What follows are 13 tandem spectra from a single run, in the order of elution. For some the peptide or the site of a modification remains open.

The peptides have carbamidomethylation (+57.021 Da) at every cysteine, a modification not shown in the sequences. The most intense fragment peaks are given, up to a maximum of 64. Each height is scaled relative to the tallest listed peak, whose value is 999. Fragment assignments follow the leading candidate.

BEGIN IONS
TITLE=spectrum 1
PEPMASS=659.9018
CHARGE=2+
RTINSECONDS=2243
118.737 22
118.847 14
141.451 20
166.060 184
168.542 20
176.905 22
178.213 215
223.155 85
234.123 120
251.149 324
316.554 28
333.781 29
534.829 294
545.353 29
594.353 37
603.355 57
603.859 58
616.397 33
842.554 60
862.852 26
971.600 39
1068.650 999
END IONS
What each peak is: 545.353 [y3]; 616.397 [y4]; 842.554 [y6]; 971.600 [y7]; 1068.650 [y8]; 534.829 [y8²⁺]; 603.355 [y9²⁺]; 251.149 [b2]; 594.353 [y9-H2O²⁺]; 223.155 [a2]; 603.859 [y9²⁺ iso1]
Candidate: IHPELLAKK[+114.0429]R (prob. 55%); else IHPELLAK[+114.0429]KR (prob. 45%)

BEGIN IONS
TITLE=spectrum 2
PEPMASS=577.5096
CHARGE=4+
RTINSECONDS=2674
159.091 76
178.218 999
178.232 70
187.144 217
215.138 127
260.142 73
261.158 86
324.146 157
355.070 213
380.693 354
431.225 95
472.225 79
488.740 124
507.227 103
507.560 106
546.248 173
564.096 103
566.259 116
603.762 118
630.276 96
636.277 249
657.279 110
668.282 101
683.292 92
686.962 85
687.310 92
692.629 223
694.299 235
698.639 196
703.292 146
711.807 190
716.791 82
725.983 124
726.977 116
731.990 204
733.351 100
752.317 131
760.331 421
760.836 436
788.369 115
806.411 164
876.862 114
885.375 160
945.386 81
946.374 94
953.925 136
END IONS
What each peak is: 261.158 [y2]; 733.351 [y5]; 431.225 [y6²⁺]; 488.740 [y7²⁺]; 546.248 [y8²⁺]; 603.762 [y9²⁺]; 668.282 [y10²⁺]; 711.807 [y11²⁺]; 760.331 [y12²⁺]; 507.227 [y12³⁺]; 885.375 [y14²⁺]; 953.925 [y15²⁺]; 636.277 [y15³⁺]; 731.990 [y17³⁺]; 215.138 [b2]; 788.369 [b6]; 703.292 [y11-NH3²⁺]; 876.862 [y14-NH3²⁺]; 945.386 [y15-NH3²⁺]; 657.279 [b11-H2O²⁺]; 187.144 [a2]; 324.146 [WH internal]; 159.091 [Imm-W]; 507.560 [y12³⁺ iso1]; 760.836 [y12²⁺ iso1]
Candidate: LTWHSYPSEDDDKK[+114.0429]DDKN (prob. 75%); else LTWHSYPSEDDDK[+114.0429]KDDKN (prob. 10%); else LTWHSYPSEDDDKKDDK[+114.0429]N (prob. 10%)

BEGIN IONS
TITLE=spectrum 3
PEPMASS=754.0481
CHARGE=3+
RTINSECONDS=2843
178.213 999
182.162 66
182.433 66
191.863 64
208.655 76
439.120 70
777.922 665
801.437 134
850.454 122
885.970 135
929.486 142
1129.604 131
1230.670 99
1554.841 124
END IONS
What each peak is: 801.437 [y5]; 929.486 [y6]; 1129.604 [y8]; 1230.670 [y9]; 1554.841 [y13]; 777.922 [y13²⁺]
Candidate: SASSSAAGSPGGLTSLQQQK[+114.0429]QR (prob. 60%)

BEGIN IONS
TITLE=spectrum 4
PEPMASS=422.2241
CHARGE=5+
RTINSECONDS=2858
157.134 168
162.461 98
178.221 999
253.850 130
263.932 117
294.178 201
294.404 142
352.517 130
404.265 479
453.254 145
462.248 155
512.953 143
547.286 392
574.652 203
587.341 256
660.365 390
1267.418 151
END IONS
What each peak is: 587.341 [y5]; 294.178 [y5²⁺]; 462.248 [y9²⁺]; 453.254 [y9-H2O²⁺]
Candidate: NSQK[+114.0429]IDRLDGAHAPELTK (prob. 60%)

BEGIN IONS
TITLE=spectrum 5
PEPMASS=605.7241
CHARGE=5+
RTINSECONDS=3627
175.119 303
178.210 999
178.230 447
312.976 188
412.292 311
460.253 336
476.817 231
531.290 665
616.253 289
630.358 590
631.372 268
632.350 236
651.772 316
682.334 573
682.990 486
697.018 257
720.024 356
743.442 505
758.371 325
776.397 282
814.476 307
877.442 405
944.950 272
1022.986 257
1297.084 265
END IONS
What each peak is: 175.119 [y1]; 460.253 [y4]; 531.290 [y5]; 630.358 [y6]; 743.442 [y7]; 814.476 [y8]; 1022.986 [y19²⁺]; 682.334 [y19³⁺]; 720.024 [y20³⁺]; 412.292 [b4]
Candidate: KAVIVK[+114.0429]NIDDGTSDRPYSHALVAGIDR (prob. 85%); else K[+114.0429]AVIVKNIDDGTSDRPYSHALVAGIDR (prob. 5%)
Calculated monoisotopic mass: 3023.5788 Da
Share of listed intensity explained: 44%
Bond coverage: 9 of 26
Residues the ladder does not order: K1-I4, V5-N7, D9-H19, G24-D26

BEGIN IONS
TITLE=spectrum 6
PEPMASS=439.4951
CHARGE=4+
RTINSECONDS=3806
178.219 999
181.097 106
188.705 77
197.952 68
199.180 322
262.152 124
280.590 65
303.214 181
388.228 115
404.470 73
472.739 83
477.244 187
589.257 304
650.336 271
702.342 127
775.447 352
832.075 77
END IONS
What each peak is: 303.214 [y2]; 775.447 [y6]; 388.228 [y6²⁺]; 477.244 [b3]
Candidate: K[+114.0429]YAVLYQPLFDKR (prob. 90%)
Calculated monoisotopic mass: 1753.9515 Da
Share of listed intensity explained: 24%
Bond coverage: 3 of 12
Residues the ladder does not order: K1-A3, V4-Q7, P8-D11, K12-R13

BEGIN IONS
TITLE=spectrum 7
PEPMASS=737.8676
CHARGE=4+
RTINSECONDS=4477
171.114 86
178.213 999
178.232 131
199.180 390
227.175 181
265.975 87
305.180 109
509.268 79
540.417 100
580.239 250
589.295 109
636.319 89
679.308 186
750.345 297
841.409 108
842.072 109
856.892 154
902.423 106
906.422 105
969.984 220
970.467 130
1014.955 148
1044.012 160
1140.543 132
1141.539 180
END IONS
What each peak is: 305.180 [y3]; 580.239 [y5]; 679.308 [y6]; 750.345 [y7]; 1140.543 [y22²⁺]; 841.409 [y23³⁺]; 227.175 [b2]; 969.984 [b18²⁺]; 199.180 [a2]; 171.114 [VA internal]
Candidate: LLEAK[+114.0429]GPVTDVAYSHDGAFLAVCDASK (prob. 90%)
Calculated monoisotopic mass: 2947.4386 Da
Share of listed intensity explained: 42%
Bond coverage: 8 of 26
Residues the ladder does not order: E3-A4, G6-A18, F19-L20, C23-D24, A25-K27

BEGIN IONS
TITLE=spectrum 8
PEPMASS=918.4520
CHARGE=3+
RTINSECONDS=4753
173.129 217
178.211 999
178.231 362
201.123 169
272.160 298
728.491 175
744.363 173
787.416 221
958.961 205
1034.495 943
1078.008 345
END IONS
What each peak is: 1034.495 [y18²⁺]; 1078.008 [y19²⁺]; 201.123 [b2]; 272.160 [b3]; 173.129 [a2]
Candidate: SLAIDVSPGFDASQLSSECK[+114.0429]ATLSR (prob. 60%)

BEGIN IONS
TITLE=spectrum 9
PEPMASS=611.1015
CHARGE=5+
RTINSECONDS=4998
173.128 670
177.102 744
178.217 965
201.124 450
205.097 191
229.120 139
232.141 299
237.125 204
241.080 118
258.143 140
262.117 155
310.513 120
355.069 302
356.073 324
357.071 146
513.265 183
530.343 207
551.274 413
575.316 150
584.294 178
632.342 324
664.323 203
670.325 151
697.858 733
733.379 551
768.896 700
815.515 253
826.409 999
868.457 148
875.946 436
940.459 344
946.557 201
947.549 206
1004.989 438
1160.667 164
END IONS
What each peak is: 232.141 [y2]; 575.316 [y9²⁺]; 632.342 [y10²⁺]; 697.858 [y11²⁺]; 733.379 [y12²⁺]; 768.896 [y13²⁺]; 826.409 [y14²⁺]; 551.274 [y14³⁺]; 875.946 [y15²⁺]; 584.294 [y15³⁺]; 940.459 [y16²⁺]; 1004.989 [y17²⁺]; 670.325 [y17³⁺]; 205.097 [b2]; 262.117 [b3]; 177.102 [a2]; 173.128 [VT-CO internal]; 201.124 [VT internal]; 229.120 [VE internal]
Candidate: GFGFVTYATVEEVDAAMNARPHK[+114.0429]VDGR (prob. 90%)
Calculated monoisotopic mass: 3050.4669 Da
Share of listed intensity explained: 67%
Bond coverage: 12 of 26
Residues the ladder does not order: G1-F2, F4-V10, A19-D25, G26-R27

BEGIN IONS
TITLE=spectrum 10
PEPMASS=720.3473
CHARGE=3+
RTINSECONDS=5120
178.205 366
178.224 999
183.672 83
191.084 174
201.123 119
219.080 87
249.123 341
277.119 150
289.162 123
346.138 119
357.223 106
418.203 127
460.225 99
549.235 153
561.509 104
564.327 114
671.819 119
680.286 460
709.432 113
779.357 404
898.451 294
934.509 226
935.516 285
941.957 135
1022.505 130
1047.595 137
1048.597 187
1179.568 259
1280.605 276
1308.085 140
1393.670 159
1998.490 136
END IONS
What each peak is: 289.162 [y3]; 418.203 [y4]; 549.235 [y5]; 680.286 [y6]; 779.357 [y7]; 1179.568 [y10]; 1280.605 [y11]; 1393.670 [y12]; 898.451 [y16²⁺]; 941.957 [y17²⁺]; 277.119 [b2]; 346.138 [b3-H2O]; 249.123 [a2]
Candidate: EFSPFGTITSAK[+114.0429]VMMEGGR (prob. 99%)
Calculated monoisotopic mass: 2158.0187 Da
Share of listed intensity explained: 45%
Bond coverage: 10 of 18
Residues the ladder does not order: E1-F2, P4-T7, S10-K12, G17-R19

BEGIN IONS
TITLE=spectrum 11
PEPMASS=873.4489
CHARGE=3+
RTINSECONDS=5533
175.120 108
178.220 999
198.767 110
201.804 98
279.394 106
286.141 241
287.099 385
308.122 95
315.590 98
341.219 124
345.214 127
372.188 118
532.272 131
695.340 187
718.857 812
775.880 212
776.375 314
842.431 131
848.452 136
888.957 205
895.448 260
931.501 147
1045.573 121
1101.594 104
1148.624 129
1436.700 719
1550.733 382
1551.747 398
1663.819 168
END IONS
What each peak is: 175.120 [y1]; 532.272 [y4]; 695.340 [y5]; 895.448 [y7]; 1436.700 [y11]; 718.857 [y11²⁺]; 1550.733 [y12]; 775.880 [y12²⁺]; 1663.819 [y13]; 888.957 [y14²⁺]; 1045.573 [y17²⁺]; 287.099 [b3]; 842.431 [b8]; 341.219 [LLN internal]; 776.375 [y12²⁺ iso1]; 1551.747 [y12 iso1]
Candidate: GDNLETLVLLNPSDK[+114.0429]SLYDELR (prob. 90%)
Calculated monoisotopic mass: 2617.3235 Da
Share of listed intensity explained: 65%
Bond coverage: 10 of 21
Residues the ladder does not order: G1-N3, L4-E5, T6-V8, P12-K15, S16-L17, D19-L21

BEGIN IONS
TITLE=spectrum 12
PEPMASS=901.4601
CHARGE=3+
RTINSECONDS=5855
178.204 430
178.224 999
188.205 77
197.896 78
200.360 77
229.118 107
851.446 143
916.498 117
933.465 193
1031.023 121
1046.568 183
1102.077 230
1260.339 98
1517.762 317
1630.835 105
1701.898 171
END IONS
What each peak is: 933.465 [y8]; 1046.568 [y9]; 1517.762 [y12]; 1630.835 [y13]; 1701.898 [y14]; 851.446 [y14²⁺]; 229.118 [b2]
Candidate: LDNSASGASVVAIDNK[+114.0429]IEQAMDLVK (prob. 90%)
Calculated monoisotopic mass: 2701.3593 Da
Share of listed intensity explained: 35%
Bond coverage: 6 of 24
Residues the ladder does not order: L1-D2, N3-V11, D14-K16, E18-K25

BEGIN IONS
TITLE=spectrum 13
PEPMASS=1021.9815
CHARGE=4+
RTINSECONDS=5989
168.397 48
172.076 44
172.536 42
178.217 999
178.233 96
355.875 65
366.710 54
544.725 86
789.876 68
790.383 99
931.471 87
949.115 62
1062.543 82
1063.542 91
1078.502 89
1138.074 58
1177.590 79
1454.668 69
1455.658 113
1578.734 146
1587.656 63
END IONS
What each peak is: 1062.543 [y7]; 1578.734 [y12]; 789.876 [y12²⁺]; 1454.668 [y24²⁺]; 1078.502 [b10]; 1177.590 [b11]; 790.383 [y12²⁺ iso1]; 1063.542 [y7 iso1]
Candidate: IGYNPDTVAFVPISGWNGDNM[+15.9949]LEPSANM[+15.9949]PWFK[+114.0429]GWK (prob. 55%)

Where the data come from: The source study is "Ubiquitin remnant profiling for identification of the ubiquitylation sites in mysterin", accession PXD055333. Organism: Homo sapiens. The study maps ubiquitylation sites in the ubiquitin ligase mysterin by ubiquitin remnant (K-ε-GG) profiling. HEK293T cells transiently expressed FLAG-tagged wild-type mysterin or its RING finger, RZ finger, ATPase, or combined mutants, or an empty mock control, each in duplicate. Recorded for this sample: strain: HEK293T; material: cells; genotype: mysterin RING finger and ATPase mutant (H4014N/K2426A/K2775A) overexpression; extract: K-ε-GG ubiquitin remnant peptide enrichment. Protease: trypsin. Spectra were acquired by HCD fragmentation; the instrument was Orbitrap Fusion Lumos.